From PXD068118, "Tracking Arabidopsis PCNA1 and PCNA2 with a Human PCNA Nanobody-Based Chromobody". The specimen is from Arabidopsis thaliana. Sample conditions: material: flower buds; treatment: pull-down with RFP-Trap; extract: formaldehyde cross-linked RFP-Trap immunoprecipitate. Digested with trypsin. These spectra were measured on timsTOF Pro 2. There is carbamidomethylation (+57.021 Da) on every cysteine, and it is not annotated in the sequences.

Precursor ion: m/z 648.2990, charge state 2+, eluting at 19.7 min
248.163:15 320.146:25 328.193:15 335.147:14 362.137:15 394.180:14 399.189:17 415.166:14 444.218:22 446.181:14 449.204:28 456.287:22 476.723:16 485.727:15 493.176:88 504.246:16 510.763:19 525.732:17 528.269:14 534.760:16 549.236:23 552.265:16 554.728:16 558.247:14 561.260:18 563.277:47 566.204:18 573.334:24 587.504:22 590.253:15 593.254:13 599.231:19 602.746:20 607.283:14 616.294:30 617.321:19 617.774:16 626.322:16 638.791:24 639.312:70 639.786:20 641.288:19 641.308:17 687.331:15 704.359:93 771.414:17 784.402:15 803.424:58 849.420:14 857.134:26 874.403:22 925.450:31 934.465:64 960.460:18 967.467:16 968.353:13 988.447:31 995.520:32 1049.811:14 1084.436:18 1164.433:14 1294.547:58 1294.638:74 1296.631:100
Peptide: [+26.0157]-DGYMVSSGQPTK
Confidence in the match: 35%
Other contenders: -
Fragment annotation:
y7: 704.359
b4: 493.176
y9: 934.465
y8: 803.424
parent-NH3²⁺: 639.786
y6: 617.321
y2: 248.163
y7-NH3: 687.331
y3-NH3: 328.193
b3: 362.137
int(YMV): 394.180